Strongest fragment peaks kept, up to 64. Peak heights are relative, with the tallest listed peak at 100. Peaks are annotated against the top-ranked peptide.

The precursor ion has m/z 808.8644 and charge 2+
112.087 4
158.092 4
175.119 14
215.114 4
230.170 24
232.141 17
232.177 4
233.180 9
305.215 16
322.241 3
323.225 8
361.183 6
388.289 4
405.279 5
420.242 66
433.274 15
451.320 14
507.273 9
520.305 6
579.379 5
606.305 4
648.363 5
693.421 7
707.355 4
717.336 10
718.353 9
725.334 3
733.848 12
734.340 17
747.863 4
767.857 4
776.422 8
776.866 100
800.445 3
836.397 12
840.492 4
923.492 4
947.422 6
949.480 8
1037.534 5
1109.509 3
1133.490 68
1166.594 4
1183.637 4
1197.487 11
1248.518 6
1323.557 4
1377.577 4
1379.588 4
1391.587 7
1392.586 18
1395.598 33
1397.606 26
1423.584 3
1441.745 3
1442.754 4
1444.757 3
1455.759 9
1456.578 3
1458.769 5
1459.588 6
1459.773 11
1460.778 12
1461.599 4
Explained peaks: y(1) +R = 175.119, y(2) +G = 232.141, y(3) +E = 361.183, y(10) = 1197.487, b(1) +[TMTpro]-N[Deamidated] = 420.242, b(3) +GE = 606.305, b(4) +T = 707.355, b(5) +E = 836.397, b(6) +L = 949.480, b(7) +C[Carbamidomethyl] = 1109.509, y(1)-NH3 = 158.092, y(2)-NH3 = 215.114, y(6)-CH4SO = 717.336, y(8)-CH4SO = 947.422, y(10)-CH4SO = 1133.490, p-CH4SO^2 = 776.866, imm R-NH3 = 112.087, intact tag = 305.215
Candidate: [TMTpro]-N[Deamidated]GETELC[Carbamidomethyl]M[Oxidation]EGR, 0.99
Calculated mass: 1615.7143 Da; Precursor error: -0.0 ppm; Backbone bonds with an ion: 9 of 10; Order not fixed by the main ion series: G2-E3

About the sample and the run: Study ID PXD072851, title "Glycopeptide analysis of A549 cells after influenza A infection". Sample details: organism: Homo sapiens; influenza A virus; strain: A549; material: cells; fraction: F14. Digestion was done with trypsin. How were the ions fragmented? By HCD.